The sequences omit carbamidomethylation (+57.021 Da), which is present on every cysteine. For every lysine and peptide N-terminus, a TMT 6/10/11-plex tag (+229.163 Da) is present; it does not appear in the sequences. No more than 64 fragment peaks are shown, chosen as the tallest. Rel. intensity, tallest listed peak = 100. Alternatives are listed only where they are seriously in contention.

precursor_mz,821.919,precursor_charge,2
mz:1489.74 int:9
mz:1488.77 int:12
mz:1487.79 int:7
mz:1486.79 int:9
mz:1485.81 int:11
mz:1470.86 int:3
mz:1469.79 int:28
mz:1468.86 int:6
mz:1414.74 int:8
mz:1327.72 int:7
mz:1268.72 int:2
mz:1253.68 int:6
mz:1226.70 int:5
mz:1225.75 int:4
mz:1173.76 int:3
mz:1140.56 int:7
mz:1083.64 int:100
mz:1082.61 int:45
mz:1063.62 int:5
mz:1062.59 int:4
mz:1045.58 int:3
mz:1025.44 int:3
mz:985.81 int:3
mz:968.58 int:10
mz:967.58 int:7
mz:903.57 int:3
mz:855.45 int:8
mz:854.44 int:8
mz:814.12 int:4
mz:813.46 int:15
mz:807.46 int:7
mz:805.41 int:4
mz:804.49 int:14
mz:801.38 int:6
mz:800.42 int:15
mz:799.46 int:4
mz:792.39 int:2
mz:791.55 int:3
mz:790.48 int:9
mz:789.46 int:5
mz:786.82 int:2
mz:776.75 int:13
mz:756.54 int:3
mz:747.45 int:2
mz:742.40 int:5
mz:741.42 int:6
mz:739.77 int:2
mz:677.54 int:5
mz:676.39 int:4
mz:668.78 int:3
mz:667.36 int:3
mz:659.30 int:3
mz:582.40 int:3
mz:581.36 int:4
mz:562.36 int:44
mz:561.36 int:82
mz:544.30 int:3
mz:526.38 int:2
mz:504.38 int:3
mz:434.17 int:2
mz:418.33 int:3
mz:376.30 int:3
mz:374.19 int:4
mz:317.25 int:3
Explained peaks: y5+ (561.36), b7+ (1082.61), b5+ (854.44), b6+ (967.58), b4+ (741.42), b11+ (1468.86), y7+ (789.46), y10+ (1225.75), y6+ (676.39), y9+ (1062.59), b3+ (581.36), y3-NH3+ (374.19), y4+ (504.38), y9-NH3+ (1045.58), b1+ (317.25), b2+ (418.33), y6-NH3+ (659.30), y5-NH3+ (544.30)
Rank 1: STYCLLN[Deamidated]GLTDR
Confidence: 0.99
Not ruled out: none
Mods: deamidation on N7
Molecular formula: C67[13C]4H116N17[15N]O24S
Calculated mass: 1641.8235 Da
Share of listed intensity explained: 32%
Precursor neutral mass: 1641.823 Da
Order not fixed by the main ion series: L9-D11

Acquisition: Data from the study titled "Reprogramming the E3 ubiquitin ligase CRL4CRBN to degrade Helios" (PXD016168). Sample from Homo sapiens. The sample: run type: fraction series; strain: Jurkat; material: cells; health: T-cell acute lymphoblastic leukemia cell line; time: 4 hours; tmt channels: vehicle (DMSO) x3, ALV1 1 µM, ALV2 1 µM; fraction: 23. Proteins were cut into peptides with trypsin. Instrument: Orbitrap Fusion Lumos, CID. MS2 resolution: low (0.5 m/z tolerance).